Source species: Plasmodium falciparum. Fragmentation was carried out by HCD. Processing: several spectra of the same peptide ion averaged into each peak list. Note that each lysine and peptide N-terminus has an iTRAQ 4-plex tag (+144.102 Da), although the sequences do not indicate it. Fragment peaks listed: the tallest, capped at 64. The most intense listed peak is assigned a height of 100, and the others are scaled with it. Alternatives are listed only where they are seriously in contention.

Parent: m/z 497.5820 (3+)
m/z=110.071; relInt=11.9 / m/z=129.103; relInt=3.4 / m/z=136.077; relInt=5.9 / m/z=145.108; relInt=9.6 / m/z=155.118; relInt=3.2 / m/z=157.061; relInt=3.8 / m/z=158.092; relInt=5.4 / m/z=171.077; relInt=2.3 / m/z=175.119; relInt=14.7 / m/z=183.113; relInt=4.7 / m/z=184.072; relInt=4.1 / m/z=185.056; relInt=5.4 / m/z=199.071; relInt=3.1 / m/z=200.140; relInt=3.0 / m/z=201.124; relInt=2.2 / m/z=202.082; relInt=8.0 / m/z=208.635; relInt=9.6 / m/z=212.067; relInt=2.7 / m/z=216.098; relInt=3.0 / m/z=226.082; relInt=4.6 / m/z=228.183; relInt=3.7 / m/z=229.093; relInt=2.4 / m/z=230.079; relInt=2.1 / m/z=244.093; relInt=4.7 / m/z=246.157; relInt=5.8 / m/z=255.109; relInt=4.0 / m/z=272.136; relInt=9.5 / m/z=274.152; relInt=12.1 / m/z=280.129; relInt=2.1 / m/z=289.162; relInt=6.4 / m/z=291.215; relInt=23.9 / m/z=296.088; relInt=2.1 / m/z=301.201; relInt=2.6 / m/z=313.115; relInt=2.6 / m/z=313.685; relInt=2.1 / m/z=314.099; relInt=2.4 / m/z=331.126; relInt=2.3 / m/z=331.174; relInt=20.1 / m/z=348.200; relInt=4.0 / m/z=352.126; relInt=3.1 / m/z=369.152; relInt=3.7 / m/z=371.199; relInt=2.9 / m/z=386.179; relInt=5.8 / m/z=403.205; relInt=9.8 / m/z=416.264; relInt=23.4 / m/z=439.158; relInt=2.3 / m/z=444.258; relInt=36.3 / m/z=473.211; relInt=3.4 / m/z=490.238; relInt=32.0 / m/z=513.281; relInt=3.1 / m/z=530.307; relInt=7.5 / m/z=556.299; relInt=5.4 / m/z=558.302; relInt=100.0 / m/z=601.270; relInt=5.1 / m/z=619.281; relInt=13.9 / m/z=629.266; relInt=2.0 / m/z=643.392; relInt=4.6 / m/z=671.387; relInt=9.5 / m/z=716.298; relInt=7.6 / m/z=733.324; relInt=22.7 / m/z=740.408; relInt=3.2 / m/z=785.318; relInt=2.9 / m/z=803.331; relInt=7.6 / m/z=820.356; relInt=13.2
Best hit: EGINISNESNNR, firm, 99%
PTMs: only the fixed ones | Formula: C56[13C]3H99N20[15N]O24 | Order taken from the database: none
Annotation:
whole tag	145.108
y1-NH3	158.092
y1	175.119
int(IS-H2O)	183.113
int(SN-H2O)	184.072
int(IS)	201.124
int(SN)	202.082
int(NE-CO)	216.098
int(NE-H2O)	226.082
int(NN)	229.093
int(NE)	244.093
a1	246.157
y2-NH3	272.136
b1	274.152
y2	289.162
int(SNE-H2O)	313.115
int(SNE)	331.126
b2	331.174
y3-NH3	386.179
y3	403.205
a3	416.264
b3	444.258
y4-NH3	473.211
y4	490.238
a4	530.307
b4	558.302
y5-H2O	601.270
y5	619.281
a5	643.392
b5	671.387
y6-NH3	716.298
y6	733.324
b6-H2O	740.408
y7-NH3	803.331
y7	820.356